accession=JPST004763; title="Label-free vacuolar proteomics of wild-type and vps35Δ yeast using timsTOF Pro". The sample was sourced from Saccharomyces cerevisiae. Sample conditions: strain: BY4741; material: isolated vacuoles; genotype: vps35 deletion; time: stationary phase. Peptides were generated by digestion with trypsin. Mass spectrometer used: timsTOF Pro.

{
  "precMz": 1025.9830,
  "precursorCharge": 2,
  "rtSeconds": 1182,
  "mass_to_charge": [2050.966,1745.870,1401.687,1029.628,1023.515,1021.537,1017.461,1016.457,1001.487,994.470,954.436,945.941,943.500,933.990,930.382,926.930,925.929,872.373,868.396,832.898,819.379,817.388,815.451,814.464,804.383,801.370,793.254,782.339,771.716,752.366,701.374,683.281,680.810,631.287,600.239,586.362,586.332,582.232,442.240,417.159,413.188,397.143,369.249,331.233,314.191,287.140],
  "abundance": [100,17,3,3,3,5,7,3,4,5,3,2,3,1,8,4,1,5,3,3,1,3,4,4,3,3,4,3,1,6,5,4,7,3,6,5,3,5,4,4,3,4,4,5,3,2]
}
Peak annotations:
2050.966 prec
1017.461 prec-NH3^2
600.239 b6-NH3
331.233 y3
701.374 y7
586.362 y6
814.464 y8
817.388 b8
943.500 y9
925.929 y17^2
Likeliest peptide: VTGMNNLSC[Carbamidomethyl]MEIDPSAALK (90%)
PTMs: carbamidomethylation on C9 | Formula: C84H143N23O30S3 | Monoisotopic mass: 2049.9533 Da | Precursor error: -0.9 ppm | Cleavages seen: 7 of 18 | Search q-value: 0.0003 | Protein: ATPase GET3 (GET3, Q12154) | Residues: 77-95 | Neutral mass: 2049.951 Da